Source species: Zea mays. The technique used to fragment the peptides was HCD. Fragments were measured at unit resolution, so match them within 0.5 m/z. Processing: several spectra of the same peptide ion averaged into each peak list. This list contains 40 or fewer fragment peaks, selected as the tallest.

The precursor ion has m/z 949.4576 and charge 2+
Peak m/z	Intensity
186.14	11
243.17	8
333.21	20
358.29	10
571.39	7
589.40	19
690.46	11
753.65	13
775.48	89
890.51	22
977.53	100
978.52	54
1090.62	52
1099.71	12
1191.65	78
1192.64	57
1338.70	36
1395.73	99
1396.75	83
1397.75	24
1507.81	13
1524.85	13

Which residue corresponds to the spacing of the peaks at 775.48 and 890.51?
The observed gap, 115.03, agrees with the residue mass of aspartate (D), 115.03.

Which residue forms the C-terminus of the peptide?
The residue is arginine (R).

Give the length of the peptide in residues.
Residue count: 16.

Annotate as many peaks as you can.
{"b3-NH3": 358.29, "y5-H2O": 571.39, "y5": 589.40, "b6-NH3": 690.46, "y13-H2O²⁺": 753.65, "y6": 775.48, "y7": 890.51, "y8": 977.53, "y8 M+1": 978.52, "y9": 1090.62, "y10": 1191.65, "y10 M+1": 1192.64, "y11": 1338.70, "y12": 1395.73, "y12 M+1": 1396.75}

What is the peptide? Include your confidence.
  LNFQGFTISDWEGIDR | 99%